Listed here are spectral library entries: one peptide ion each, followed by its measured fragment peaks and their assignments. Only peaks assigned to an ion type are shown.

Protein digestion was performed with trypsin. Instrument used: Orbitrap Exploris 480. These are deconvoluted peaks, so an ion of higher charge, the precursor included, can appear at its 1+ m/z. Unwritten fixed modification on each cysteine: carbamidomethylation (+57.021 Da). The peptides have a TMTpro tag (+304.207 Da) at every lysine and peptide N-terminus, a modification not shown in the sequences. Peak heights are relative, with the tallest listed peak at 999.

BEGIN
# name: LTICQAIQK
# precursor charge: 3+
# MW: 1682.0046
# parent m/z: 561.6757
#mz;Relative;Annotation
172.1073;34;int QA-CO
200.1032;36;int QA
242.1493;31;int IQ
281.6786;67;y2-NH3++
289.0958;218;int CQ
305.2134;105;cleaved tag
360.1331;33;int CQA
390.3026;57;a1
418.2974;272;b1
451.3188;559;y1
501.3342;228;b2-H2O
519.3447;756;b2
579.3771;647;y2
604.4355;46;a3
614.4185;281;b3-H2O
632.4285;999;b3
692.4613;216;y3
792.4578;452;b4
920.5160;64;b5
991.5525;32;b6
END
Estimated confidence: 0.99

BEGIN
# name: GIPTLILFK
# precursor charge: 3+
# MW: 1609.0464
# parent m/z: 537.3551
#mz;Relative;Annotation
120.0807;201;imm. F
305.2145;47;cleaved tag
362.2360;125;b1
447.3239;86;a2
451.3195;640;y1
475.3197;999;b2
598.3873;940;y2
655.4092;720;b4-H2O
673.4198;871;b4
711.4713;395;y3
758.5084;67;a5
768.4929;106;b5-H2O
786.5032;908;b5
899.5914;106;b6
END
Estimated confidence: 0.99

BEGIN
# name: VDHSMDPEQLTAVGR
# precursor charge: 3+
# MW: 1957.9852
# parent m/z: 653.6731
#mz;Relative;Annotation
110.0708;832;imm. H
158.0920;94;y1-NH3
175.1186;77;y1
199.1071;54;int PE-CO
225.0976;32;int HS
227.1021;93;int PE
232.1396;62;y2
253.0935;33;int DH
305.2137;158;cleaved tag
319.6816;97;b3-H2O++
331.2084;65;y3
355.1603;82;int PEQ
363.1979;299;b4-H2O++
372.2023;375;b4++
402.2448;82;y4
404.2822;100;b1
503.2919;190;y5
519.3085;585;b2
616.3769;120;y6
656.3668;565;b3
727.4097;56;y7-NH3
743.3987;40;b4
744.4329;226;y7
873.4768;99;y8
970.5288;999;y9
971.4567;226;b6-H2O
989.4645;525;b6
1303.6208;41;y12
END
Estimated confidence: 0.90

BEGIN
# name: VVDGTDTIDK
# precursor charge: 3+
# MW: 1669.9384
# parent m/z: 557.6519
#mz;Relative;Annotation
141.0654;35;int GT-H2O
159.0760;23;int GT
173.0554;17;int DG
189.0866;30;int TD-CO
199.0708;82;int TD-H2O
215.1020;32;int VD
217.0813;84;int TD
256.0921;78;int DGT-H2O
274.1026;16;int DGT
305.2136;79;cleaved tag
376.2867;87;a1
389.1286;18;int DGTD
404.2818;377;b1
451.3188;335;y1
475.3538;17;a2
503.3500;313;b2
548.3340;24;y2-H2O
566.3449;999;y2
618.3766;255;b3
675.3978;245;b4
679.4294;140;y3
748.4493;36;a5
758.4348;62;b5-H2O
776.4459;135;b5
780.4771;30;y4
873.4600;16;b6-H2O
891.4713;279;b6
974.5087;199;b7-H2O
992.5181;99;b7
END
Estimated confidence: 0.99